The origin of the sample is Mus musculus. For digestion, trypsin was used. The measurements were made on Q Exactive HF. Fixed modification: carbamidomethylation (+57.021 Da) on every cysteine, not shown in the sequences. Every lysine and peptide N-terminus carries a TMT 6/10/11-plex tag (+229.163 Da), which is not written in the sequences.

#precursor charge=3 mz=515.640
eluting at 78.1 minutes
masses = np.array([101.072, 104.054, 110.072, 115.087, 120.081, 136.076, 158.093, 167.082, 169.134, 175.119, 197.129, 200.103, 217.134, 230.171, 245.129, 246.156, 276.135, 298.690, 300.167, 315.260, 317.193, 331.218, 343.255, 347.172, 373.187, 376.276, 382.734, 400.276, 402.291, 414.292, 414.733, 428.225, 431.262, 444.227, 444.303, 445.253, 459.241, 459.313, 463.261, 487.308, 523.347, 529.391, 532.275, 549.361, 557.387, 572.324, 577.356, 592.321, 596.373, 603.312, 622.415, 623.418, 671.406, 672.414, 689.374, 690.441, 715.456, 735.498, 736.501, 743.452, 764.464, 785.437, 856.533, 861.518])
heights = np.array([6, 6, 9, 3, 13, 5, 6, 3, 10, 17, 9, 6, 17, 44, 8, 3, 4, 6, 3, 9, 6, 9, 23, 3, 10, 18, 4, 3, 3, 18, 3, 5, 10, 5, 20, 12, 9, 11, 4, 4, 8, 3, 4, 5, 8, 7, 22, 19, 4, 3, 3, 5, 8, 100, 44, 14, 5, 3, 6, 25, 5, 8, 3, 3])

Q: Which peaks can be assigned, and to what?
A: imm Q 101.072; imm F 120.081; y1-17 158.093; y1 175.119; int. QA 200.103; int. PF-28 217.134; tag ion 230.171; int. PF 245.129; y2 246.156; int. FQ 276.135; y3-17 300.167; a1 315.260; y3 317.193; b1 343.255; int. FQA 347.172; int. PFQ 373.187; y4-17 428.225; int. PFQA 444.227; b2 444.303; y4 445.253; a3 529.391; b3 557.387; y5 592.321; b4 672.414; y6 689.374; a5 715.456; b5 743.452; y7-17 785.437; b6 856.533

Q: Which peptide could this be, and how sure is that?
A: LTIDALPFQAAR
Match confidence: 99%
Next best: nothing close

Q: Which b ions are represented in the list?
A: b1, b2, b3, b4, b5 and b6.

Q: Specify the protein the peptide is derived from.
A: Nebulin-related-anchoring protein (Nrap, Q80XB4), residues 1283 to 1294.

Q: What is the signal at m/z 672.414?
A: Assignment for m/z 672.414: b4, i.e. the first 4 residues (LTID), charge 1+.

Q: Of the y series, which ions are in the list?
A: y1, y2, y3, y4, y5 and y6.